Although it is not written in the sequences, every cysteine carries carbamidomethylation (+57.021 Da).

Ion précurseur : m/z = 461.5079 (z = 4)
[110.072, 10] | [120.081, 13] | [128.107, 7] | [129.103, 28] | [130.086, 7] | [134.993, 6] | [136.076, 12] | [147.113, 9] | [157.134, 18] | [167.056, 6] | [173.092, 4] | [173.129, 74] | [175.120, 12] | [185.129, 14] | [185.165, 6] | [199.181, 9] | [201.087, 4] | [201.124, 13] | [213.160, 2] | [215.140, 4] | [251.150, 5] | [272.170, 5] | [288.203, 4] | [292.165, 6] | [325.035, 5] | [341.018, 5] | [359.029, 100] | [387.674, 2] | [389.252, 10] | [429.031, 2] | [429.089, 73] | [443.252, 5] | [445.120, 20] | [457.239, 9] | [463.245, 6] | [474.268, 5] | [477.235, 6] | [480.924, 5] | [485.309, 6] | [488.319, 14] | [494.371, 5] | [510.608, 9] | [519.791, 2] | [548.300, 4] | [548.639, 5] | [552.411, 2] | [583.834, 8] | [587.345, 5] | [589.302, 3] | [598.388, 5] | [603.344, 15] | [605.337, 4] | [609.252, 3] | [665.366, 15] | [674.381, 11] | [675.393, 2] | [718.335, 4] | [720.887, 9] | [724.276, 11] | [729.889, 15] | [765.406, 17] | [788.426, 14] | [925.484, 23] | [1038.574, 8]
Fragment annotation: y1 +R = 175.12, y2 +L = 288.20, y3 +T = 389.25, y4 +V = 488.32, y5 +D = 603.34, y6 +A = 674.38, y7 +N = 788.43, y8 +H = 925.48, y8(2+) = 463.25, y9 +I = 1038.57, y9(2+) = 519.79, y10(2+) +K = 583.83, y11(2+) +Y = 665.37, y12(2+) +E = 729.89, y13(2+) +A = 765.41, y13(3+) = 510.61, y14(3+) +L = 548.30, b2 +SI = 201.12, y12-18(2+) = 720.89, a2 = 173.13, internal LA-28 = 157.13, internal AE-28 = 173.09, internal LA = 185.13, internal AE = 201.09, internal TL = 215.14, internal IH = 251.15, internal YK = 292.17, internal LAEY = 477.24, imm(H) = 110.07, imm(Y) = 136.08, y14(3+) iso1 = 548.64
Proposed sequence: SILAEYKIHNADVTLR
Conf.: 99%
Elemental formula: C82H135N23O25
Theoretical neutral mass: 1841.9999 Da
Mass error: +1.4 ppm
Matched intensity: 50%
From protein: Developmentally-regulated GTP-binding protein 1 (DRG1, Q9Y295)
Protein positions: 207-222
Organism: Homo sapiens
Precursor neutral mass: 1842.002 Da
Residues the ladder does not order: S1-I2

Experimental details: Taxonomy: Homo sapiens. The proteins underwent trypsin digestion. Acquired with HCD fragmentation.